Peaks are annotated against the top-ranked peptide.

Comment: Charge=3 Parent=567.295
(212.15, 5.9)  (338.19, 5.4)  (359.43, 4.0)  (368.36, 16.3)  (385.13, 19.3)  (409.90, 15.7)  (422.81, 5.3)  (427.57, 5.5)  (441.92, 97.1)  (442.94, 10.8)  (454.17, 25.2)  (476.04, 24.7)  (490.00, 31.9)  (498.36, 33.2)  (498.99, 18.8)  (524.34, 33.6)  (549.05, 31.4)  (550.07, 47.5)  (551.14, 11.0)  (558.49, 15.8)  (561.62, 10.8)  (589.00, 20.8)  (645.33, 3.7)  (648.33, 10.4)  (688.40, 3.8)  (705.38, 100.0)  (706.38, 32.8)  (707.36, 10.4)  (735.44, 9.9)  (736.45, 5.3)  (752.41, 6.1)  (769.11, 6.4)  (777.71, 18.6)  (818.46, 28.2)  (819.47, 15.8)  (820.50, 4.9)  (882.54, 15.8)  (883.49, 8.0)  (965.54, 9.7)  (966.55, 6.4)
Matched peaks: {"b6++": 368.36, "y7++": 409.90, "b7++": 441.92, "b8++": 498.36, "b4": 524.34, "p-H2O+++": 561.62, "y10++": 589.00, "y5": 648.33, "y6-NH3": 688.40, "y6": 705.38, "y6 M+1": 706.38, "b6": 735.44, "b6 M+1": 736.45, "b13++": 777.71, "y7": 818.46, "y7 M+1": 819.47, "b7": 882.54, "b7 M+1": 883.49, "y8": 965.54, "y8 M+1": 966.55}
Top candidate: [Carbamidomethyl]-RVPNPNFLGNC[Carbamidomethyl]NIK
Est. probability: 0.65
Measured neutral mass: 1698.863 Da

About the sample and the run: organism=Saccharomyces cerevisiae. Sample conditions: material: Snf2-GFP affinity purification; extract: GFP nanobody pull-down, in-gel trypsin digest. Protease: trypsin. Instrument for these spectra: Orbitrap Fusion. Low-resolution MS/MS; allow 0.5 m/z on fragment masses.